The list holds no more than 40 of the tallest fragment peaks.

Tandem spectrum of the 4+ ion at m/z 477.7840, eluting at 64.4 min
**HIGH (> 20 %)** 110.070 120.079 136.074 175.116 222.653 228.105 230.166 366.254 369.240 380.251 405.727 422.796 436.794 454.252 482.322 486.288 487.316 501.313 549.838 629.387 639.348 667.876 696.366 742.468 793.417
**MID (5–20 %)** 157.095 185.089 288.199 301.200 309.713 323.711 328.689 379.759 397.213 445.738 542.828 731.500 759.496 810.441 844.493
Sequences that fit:
#1 (tmt)-RLFLLEPPGPDRLR: very high, 99%
Chemical formula: C85[13C]4H147N24[15N]O21 | Calculated mass: 1907.1308 Da | Mass error: -12.5 ppm | Intensity explained: 68% | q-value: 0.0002 | Order not fixed by the main ion series: R1-F3, P8-G9, P10-D11
Peak assignments: 501.313 [b6++] | 405.727 [y7++] | 454.252 [y8++] | 380.251 [b4++] | 793.417 [y7-NH3] | 436.794 [b5++] | 696.366 [y6-NH3] | 175.116 [y1] | 629.387 [b3-NH3] | 230.166 [whole tag] | 120.079 [imm(F)] | 549.838 [b7++] | 742.468 [b4-NH3] | 639.348 [y5-NH3] | 222.653 [y3++] | 482.322 [b2-NH3] | 397.213 [y7-NH3++] | 731.500 [a4] | 445.738 [y8-NH3++] | 810.441 [y7] | 288.199 [y2] | 328.689 [y5++] | 759.496 [b4] | 323.711 [b3++]

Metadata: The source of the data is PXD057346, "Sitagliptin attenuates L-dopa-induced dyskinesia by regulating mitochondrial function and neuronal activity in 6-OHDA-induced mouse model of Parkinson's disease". The biological source of the sample is Mus musculus. The sample: run type: fraction series; material: striatum; mixed conditions: vehicle + L-dopa and sitagliptin + L-dopa; fraction: fraction 05. Digest: trypsin. Run on Orbitrap Exploris 240, fragmented with HCD.